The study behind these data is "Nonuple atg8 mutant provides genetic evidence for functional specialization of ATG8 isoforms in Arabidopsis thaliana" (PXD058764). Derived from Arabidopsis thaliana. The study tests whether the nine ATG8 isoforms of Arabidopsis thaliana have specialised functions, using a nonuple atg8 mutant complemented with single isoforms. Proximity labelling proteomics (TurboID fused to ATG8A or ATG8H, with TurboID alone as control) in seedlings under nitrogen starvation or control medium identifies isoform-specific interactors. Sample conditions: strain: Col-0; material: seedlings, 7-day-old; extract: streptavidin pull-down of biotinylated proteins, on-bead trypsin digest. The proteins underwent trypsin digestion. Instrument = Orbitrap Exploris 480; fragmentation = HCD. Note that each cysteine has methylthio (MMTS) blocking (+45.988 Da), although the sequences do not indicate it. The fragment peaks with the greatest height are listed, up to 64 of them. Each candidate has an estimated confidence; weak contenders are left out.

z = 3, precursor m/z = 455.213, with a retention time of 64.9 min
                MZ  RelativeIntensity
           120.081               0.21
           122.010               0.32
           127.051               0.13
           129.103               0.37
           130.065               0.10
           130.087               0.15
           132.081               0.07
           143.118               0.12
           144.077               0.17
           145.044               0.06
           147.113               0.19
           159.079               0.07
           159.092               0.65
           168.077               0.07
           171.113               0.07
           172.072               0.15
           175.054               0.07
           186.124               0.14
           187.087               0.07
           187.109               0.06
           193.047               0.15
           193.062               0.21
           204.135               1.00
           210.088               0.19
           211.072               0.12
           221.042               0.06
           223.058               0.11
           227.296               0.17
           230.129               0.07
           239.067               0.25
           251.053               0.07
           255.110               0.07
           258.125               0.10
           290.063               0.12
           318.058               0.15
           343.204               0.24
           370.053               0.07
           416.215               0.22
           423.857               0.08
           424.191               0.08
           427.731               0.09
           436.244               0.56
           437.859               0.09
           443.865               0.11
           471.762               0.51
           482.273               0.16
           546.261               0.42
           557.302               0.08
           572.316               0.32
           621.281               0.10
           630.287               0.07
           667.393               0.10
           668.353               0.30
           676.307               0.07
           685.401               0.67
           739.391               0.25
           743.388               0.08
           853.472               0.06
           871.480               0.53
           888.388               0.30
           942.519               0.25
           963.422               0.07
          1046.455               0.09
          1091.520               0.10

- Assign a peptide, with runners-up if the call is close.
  {"NGTCAWLRPDGK": "firm"}

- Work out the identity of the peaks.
  129.103 y1-H2O
130.087 y1-NH3
144.077 a2
147.113 y1
159.079 int. GT
159.092 immonium W
172.072 b2
186.124 y2-H2O
187.109 y2-NH3
193.047 int. CA-CO
204.135 y2
221.042 int. CA
223.058 int. TC-CO
230.129 int. AW-CO
251.053 int. TC
255.110 b3-H2O
258.125 int. AW
343.204 y6²⁺
416.215 y4
427.731 y7-NH3²⁺
436.244 y7²⁺
471.762 y8²⁺
482.273 int. LRPD
546.261 y9²⁺
572.316 y5
667.393 y6-H2O
685.401 y6
853.472 y7-H2O
871.480 y7
942.519 y8
1091.520 y9